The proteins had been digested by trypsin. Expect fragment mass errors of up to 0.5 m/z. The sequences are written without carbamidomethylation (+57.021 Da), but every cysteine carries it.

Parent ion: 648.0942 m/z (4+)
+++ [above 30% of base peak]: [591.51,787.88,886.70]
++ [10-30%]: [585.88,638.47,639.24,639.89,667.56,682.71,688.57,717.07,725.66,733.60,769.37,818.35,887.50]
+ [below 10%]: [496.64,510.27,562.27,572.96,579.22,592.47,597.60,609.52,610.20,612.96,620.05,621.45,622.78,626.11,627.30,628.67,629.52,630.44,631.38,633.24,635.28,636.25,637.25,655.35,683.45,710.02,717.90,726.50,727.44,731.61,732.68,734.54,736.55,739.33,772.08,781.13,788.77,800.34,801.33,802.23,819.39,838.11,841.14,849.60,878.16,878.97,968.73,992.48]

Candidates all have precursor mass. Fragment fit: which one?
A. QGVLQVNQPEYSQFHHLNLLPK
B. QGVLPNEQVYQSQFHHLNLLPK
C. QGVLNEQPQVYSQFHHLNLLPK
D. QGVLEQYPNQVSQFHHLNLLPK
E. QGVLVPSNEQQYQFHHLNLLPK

D, that is, QGVLEQYPNQVSQFHHLNLLPK. b and y ions with a match: 9 for A, 7 for B, 6 for C, 14 for D and 6 for E.

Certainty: very strong
Peak identities: 667.56 (y11++), 717.07 (y12++), 886.70 (y15++), 591.51 (y15+++), 688.57 (y17+++), 731.61 (y18+++), 769.37 (y19+++), 655.35 (b6), 818.35 (b7), 637.25 (b6-H2O), 800.34 (b7-H2O), 801.33 (b7-NH3 or b14-H2O++), 819.39 (b7 M+1)